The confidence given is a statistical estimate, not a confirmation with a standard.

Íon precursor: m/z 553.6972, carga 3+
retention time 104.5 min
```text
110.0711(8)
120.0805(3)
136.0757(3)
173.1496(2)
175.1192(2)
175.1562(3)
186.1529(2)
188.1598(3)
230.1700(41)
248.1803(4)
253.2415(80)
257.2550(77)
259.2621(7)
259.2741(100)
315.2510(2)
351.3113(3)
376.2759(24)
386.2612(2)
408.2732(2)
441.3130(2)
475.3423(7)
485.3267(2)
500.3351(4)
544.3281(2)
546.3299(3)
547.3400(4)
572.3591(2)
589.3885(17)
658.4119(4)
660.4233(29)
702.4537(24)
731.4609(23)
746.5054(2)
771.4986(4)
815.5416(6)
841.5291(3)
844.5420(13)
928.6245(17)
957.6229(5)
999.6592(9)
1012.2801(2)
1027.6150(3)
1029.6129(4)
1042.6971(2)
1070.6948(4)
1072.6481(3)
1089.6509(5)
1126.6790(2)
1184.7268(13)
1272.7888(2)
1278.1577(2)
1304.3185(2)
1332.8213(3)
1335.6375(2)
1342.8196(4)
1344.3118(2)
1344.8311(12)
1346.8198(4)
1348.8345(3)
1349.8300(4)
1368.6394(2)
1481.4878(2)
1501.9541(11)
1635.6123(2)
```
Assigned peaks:
376.2759  y1
475.3423  y2
589.3885  y3
660.4233  y4
731.4609  y5
844.5420  y6
957.6229  y7
1072.6481  y8
702.4537  b2
815.5416  b3
408.2732  b3++
928.6245  b4
999.6592  b5
500.3351  b5++
1070.6948  b6
1184.7268  b7
572.3591  y3-NH3
1042.6971  a6
230.1700  cleaved tag
Match: [TMT6plex]-K[TMT6plex]DLLAANVK[TMT6plex] (99%)
Explained intensity: 38%
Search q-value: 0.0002
Residues the ladder does not order: none

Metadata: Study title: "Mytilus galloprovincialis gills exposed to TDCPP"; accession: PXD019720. organism=Mytilus galloprovincialis. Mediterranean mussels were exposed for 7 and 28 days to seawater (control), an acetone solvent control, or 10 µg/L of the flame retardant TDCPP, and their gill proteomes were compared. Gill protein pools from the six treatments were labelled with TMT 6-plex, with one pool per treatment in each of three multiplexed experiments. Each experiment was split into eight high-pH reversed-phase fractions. Experimental condition: run type: fraction series; material: gills; mixed conditions: control, solvent control (acetone) and TDCPP 10 µg/L at 7 and 28 days; extract: high pH reversed-phase peptide fraction; fraction: fraction 7. The peptides result from digestion with trypsin. Source instrument: LTQ Orbitrap Elite.